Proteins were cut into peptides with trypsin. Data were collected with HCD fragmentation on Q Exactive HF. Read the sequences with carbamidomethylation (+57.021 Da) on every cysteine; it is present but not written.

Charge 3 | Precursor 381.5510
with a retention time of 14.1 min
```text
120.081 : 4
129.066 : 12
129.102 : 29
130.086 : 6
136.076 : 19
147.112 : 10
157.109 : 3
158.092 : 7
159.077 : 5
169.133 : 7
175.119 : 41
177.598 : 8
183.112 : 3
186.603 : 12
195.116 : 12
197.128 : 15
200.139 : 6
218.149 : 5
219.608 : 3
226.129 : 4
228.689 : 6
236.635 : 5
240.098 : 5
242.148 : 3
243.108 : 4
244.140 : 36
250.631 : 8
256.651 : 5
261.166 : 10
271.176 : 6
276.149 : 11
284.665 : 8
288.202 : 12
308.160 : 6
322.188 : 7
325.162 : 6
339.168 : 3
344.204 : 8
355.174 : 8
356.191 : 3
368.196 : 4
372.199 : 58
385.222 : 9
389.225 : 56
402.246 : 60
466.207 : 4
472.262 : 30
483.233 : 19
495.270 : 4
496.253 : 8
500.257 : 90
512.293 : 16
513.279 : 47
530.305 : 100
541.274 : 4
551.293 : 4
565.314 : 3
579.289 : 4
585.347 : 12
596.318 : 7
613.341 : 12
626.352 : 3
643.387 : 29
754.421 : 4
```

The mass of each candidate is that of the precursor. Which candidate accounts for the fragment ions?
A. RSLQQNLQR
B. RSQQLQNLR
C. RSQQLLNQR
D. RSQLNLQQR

Final answer: B, RSQQLQNLR. Matched fragment ions of the b and y series: 4 for A, 11 for B, 9 for C and 4 for D.

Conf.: near certain
What each peak is: 157.109 [y1-H2O], 158.092 [y1-NH3], 175.119 [y1], 177.598 [b3-H2O^2], 186.603 [b3^2], 226.129 [b2-H2O], 242.148 [QL internal], 243.108 [QN internal], 244.140 [b2], 250.631 [b4^2], 271.176 [y2-NH3], 288.202 [y2], 344.204 [a3], 355.174 [b3-NH3], 356.191 [LQN internal], 372.199 [b3], 385.222 [y3-NH3], 402.246 [y3], 472.262 [a4], 483.233 [b4-NH3], 500.257 [b4], 512.293 [y4-H2O], 513.279 [y4-NH3], 530.305 [y4], 585.347 [a5], 596.318 [b5-NH3], 613.341 [b5], 643.387 [y5], 754.421 [y6-NH3]